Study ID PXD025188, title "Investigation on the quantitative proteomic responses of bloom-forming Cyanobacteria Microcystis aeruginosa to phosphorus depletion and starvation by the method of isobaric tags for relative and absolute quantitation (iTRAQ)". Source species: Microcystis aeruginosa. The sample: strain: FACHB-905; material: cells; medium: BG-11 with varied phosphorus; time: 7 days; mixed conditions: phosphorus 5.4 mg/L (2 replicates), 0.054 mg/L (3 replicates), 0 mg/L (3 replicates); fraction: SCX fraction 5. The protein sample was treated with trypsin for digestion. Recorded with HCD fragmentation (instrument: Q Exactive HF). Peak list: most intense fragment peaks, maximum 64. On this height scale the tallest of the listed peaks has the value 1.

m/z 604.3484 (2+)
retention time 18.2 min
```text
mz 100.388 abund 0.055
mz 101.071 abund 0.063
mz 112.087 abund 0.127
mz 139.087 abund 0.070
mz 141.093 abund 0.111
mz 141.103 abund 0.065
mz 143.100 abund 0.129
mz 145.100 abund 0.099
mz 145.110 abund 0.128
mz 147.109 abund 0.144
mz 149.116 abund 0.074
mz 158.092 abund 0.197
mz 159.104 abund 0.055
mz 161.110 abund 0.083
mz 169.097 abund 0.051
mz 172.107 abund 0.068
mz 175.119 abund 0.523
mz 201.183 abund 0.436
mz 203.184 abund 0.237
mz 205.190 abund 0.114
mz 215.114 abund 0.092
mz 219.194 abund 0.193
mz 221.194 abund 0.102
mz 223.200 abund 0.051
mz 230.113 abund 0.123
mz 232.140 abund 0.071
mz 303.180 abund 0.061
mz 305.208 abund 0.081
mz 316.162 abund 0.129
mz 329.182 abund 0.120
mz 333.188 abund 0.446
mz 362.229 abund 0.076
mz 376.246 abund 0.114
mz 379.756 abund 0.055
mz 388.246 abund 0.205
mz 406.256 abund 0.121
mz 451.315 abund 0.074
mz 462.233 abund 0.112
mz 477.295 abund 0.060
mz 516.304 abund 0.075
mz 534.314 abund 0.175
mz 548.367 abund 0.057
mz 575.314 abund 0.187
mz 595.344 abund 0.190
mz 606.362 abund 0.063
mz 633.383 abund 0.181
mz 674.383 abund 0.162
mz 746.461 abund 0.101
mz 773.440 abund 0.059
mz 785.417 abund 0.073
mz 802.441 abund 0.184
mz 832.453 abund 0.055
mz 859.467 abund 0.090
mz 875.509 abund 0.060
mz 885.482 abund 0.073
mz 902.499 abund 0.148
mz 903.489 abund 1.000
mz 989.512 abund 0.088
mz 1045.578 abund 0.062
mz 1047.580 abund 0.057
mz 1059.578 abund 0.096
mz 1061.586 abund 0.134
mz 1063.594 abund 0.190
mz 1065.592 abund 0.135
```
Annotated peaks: [(175.119, "y1 +R"), (232.140, "y2 +G"), (333.188, "y3 +T"), (462.233, "y4 +E"), (575.314, "y5 +I"), (674.383, "y6 +V"), (802.441, "y7 +Q"), (406.256, "b1 +[iTRAQ8plex]-T"), (534.314, "b2 +Q"), (633.383, "b3 +V"), (746.461, "b4 +I"), (875.509, "b5 +E"), (158.092, "y1-NH3"), (215.114, "y2-NH3"), (316.162, "y3-NH3"), (329.182, "y6-NH3++"), (785.417, "y7-NH3"), (516.304, "b2-H2O"), (595.344, "p-H2O++"), (101.071, "imm. Q"), (112.087, "imm. R-NH3")]
Putative peptide: [iTRAQ8plex]-TQVIETGR 0.99
PTMs: an iTRAQ 8-plex tag on the N-terminus | Molecular formula: C44[13C]7H90N15[15N]O17 | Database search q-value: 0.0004 | From protein: Uncharacterized protein (MAE_11220, B0JSQ0)